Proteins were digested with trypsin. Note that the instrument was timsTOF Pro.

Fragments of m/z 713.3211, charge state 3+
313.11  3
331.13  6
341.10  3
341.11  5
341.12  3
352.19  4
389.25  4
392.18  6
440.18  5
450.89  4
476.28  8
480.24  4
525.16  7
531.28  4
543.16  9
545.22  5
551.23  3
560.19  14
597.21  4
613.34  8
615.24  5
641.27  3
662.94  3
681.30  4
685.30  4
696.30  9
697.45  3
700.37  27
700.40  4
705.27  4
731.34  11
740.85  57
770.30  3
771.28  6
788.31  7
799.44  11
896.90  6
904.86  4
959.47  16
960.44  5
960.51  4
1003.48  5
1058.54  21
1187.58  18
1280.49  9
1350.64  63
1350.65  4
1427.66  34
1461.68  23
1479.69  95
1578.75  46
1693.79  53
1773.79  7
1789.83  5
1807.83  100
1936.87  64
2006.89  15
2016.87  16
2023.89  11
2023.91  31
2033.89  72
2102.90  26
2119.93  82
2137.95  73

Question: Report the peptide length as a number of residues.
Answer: Number of residues: 18.

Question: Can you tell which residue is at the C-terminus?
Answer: The residue is arginine (R).

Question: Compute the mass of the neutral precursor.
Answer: Multiplying (m/z − 1.00728) by 3 gives a neutral mass of 2136.941 Da.

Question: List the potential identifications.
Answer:
* NSENDVEYEVC(cam)VSHSLTR | 99%

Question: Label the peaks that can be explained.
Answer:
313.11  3 [b3-H2O]
331.13  6 [b3]
341.10  3 [none]
341.11  5 [none]
341.12  3 [none]
352.19  4 [none]
389.25  4 [y3]
392.18  6 [VEY internal]
440.18  5 [none]
450.89  4 [none]
476.28  8 [y4]
480.24  4 [y8 2+]
525.16  7 [none]
531.28  4 [none]
543.16  9 [b5-NH3]
545.22  5 [none]
551.23  3 [none]
560.19  14 [b5]
597.21  4 [none]
613.34  8 [y5]
615.24  5 [none]
641.27  3 [none]
662.94  3 [none]
681.30  4 [none]
685.30  4 [none]
696.30  9 [none]
697.45  3 [none]
700.37  27 [y6]
700.40  4 [none]
705.27  4 [none]
731.34  11 [y12-H2O 2+]
740.85  57 [none]
770.30  3 [b7-H2O]
771.28  6 [b7-NH3]
788.31  7 [b7]
799.44  11 [y7]
896.90  6 [none]
904.86  4 [none]
959.47  16 [y8]
960.44  5 [y16-NH3 2+]
960.51  4 [none]
1003.48  5 [none]
1058.54  21 [y9]
1187.58  18 [y10]
1280.49  9 [none]
1350.64  63 [y11]
1350.65  4 [none]
1427.66  34 [none]
1461.68  23 [y12-H2O]
1479.69  95 [y12]
1578.75  46 [y13]
1693.79  53 [y14]
1773.79  7 [none]
1789.83  5 [y15-H2O]
1807.83  100 [y15]
1936.87  64 [y16]
2006.89  15 [y17-NH3]
2016.87  16 [none]
2023.89  11 [none]
2023.91  31 [y17]
2033.89  72 [none]
2102.90  26 [none]
2119.93  82 [none]
2137.95  73 [precursor]

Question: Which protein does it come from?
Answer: Complement 4B (Chido blood group) (LOC110506677, A0A8K9V0M4, Oncorhynchus mykiss), residues 1443 to 1460; the same sequence is also encoded elsewhere (other genes: 10).

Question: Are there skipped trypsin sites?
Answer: No missed cleavages.